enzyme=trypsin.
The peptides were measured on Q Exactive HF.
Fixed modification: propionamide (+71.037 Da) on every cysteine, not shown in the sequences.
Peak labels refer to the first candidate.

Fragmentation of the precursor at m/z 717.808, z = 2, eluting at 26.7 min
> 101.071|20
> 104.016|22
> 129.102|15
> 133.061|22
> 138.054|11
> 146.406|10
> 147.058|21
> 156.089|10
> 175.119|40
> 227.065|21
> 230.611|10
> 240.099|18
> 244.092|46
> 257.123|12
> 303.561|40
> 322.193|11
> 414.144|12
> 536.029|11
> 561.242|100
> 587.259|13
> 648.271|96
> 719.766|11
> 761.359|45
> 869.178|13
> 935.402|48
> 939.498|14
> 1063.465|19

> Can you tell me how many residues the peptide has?
11 residues in total.

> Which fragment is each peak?
y1 175.12 | y4 561.24 | y5 648.27 | y6 761.36 | y7 935.40 | y8 1063.47 | b2 244.09 | y9-H2O^2+ 587.26 | b2-NH3 227.07 | internal-QQ 257.12 | Q immonium 101.07

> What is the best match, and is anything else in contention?
1. DQQQCLSPCDR: 99%

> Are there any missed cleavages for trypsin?
None were missed.

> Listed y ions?
y1, y4, y5, y6, y7 and y8.

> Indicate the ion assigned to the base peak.
You are looking at y4 at m/z 561.242, which corresponds to the last 4 residues (PCDR), charge 1+.

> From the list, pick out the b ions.
b2.